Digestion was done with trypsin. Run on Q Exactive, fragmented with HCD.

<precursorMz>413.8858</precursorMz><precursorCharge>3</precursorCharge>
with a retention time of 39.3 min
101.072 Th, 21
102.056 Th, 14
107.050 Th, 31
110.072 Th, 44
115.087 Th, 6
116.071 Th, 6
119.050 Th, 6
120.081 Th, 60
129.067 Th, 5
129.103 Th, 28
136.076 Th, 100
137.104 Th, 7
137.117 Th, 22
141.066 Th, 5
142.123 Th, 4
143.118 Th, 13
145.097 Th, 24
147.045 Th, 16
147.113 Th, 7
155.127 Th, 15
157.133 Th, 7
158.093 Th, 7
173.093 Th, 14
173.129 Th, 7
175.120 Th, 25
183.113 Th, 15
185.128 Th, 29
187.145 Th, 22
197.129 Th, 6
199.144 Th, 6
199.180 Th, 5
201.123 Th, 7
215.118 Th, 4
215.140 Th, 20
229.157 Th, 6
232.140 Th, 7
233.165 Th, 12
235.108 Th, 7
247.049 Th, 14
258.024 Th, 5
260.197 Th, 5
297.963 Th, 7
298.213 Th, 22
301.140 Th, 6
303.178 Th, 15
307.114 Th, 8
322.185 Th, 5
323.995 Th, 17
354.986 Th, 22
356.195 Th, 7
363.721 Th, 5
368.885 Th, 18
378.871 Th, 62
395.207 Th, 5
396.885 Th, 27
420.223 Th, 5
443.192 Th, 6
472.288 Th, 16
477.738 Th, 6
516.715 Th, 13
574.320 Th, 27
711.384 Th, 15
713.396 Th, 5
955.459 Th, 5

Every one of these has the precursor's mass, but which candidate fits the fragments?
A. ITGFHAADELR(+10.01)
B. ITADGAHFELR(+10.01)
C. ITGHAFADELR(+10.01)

Choice B (ITADGAHFELR(+10.01)). b and y ions matched in the spectrum: 3 for A, 8 for B and 3 for C.

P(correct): 0.99
Peaks accounted for: Imm-E at 102.056, Imm-H at 110.072, Imm-F at 120.081, y1 at 185.128, a2 at 187.145, b2-H2O at 197.129, b2 at 215.140, y2 at 298.213, y5++ at 356.195, y7++ at 420.223, y8++ at 477.738, y4 at 574.320, y5 at 711.384